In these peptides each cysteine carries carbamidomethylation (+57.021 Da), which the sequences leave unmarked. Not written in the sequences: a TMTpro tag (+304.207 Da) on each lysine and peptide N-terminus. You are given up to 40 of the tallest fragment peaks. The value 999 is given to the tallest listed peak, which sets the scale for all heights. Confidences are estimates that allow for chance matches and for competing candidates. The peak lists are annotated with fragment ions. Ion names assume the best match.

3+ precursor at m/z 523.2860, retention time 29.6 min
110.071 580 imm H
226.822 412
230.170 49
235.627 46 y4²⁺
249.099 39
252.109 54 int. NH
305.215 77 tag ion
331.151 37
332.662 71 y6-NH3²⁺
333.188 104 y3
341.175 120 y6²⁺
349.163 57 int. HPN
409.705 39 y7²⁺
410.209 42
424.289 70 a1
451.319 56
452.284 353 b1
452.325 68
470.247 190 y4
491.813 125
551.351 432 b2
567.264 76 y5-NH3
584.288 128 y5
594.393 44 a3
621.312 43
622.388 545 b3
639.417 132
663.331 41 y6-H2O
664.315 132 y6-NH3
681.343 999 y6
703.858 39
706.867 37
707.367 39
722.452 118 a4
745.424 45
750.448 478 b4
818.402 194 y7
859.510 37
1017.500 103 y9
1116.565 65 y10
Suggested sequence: FVAQHPNHTGR 0.99
Mods: only the fixed ones
Theoretical neutral mass: 1566.8340 Da
Error: +1.4 ppm
Cleavages seen: 8 of 10
Residues whose order the peaks leave open: T9-R11

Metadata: The proteins had been digested by trypsin. The experiment used Orbitrap Fusion Lumos as its mass spectrometer.